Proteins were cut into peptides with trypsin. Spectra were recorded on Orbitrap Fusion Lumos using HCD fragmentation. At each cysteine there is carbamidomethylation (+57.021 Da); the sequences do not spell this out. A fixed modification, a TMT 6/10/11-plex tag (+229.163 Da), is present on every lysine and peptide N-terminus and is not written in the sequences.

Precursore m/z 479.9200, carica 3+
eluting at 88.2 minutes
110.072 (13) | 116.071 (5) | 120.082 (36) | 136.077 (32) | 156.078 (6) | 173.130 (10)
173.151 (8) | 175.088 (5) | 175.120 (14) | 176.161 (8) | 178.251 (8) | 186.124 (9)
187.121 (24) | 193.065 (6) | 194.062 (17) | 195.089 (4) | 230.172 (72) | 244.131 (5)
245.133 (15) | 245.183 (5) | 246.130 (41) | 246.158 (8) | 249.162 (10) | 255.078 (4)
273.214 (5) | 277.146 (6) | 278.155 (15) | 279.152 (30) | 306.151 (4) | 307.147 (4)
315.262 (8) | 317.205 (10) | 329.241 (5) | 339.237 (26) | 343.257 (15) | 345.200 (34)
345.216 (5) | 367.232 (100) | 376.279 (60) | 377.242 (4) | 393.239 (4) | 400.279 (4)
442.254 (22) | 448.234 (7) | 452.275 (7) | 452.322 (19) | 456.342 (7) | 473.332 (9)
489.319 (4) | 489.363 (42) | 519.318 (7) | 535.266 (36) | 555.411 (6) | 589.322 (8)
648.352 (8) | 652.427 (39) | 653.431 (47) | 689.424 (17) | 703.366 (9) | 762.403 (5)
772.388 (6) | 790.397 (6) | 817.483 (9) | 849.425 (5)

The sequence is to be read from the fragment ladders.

The precursor ion (m/z 479.9200, charge 3+) has a neutral mass of 1436.738 Da.

Starting from water plus a proton (19.018), the y series reads from the C-terminus:
y1 175.120: +156.102 = R
y2 246.158: +71.038 = A
y ion 448.234: +202.076 = perhaps A + M, or D + S, or T + T (order unknown)
y ion 535.266: +87.032 = S
y ion 648.352: +113.086 = L/I
y ion 849.425: +201.073 = perhaps N + S (order unknown)
Gap between the last y ion and the whole peptide (MH+): 588.32 = an open gap

For the b series, read from the N-terminus and start from a proton (1.007):
b1 345.200: +344.193 = D with the terminal +229.16
b2 442.254: +97.054 = P
b3 589.322: +147.068 = F
b ion 703.366: +114.044 = tentatively N, or G + G
b ion 790.397: +87.031 = S

So far the sequence reads DPF<114.044>SLS<202.076>AR, with masses in place of the unread parts. L = Leu or Ile.

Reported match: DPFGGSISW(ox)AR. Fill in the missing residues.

- GG: calculated 114.043, observed 114.044
- W(ox): calculated 202.074, observed 202.076
Total: 1436.725 Da calculated, 1436.738 Da from the precursor.

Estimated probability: 90%
Peak assignments:
m/z 120.08: Imm-F
m/z 175.12: y_1
m/z 230.17: whole tag
m/z 246.16: y_2
m/z 317.21: a_1
m/z 345.20: b_1
m/z 442.25: b_2
m/z 448.23: y_3
m/z 535.27: y_4
m/z 589.32: b_3
m/z 648.35: y_5
m/z 703.37: b_5
m/z 762.40: a_6
m/z 772.39: b_6-H2O
m/z 790.40: b_6
m/z 849.43: y_8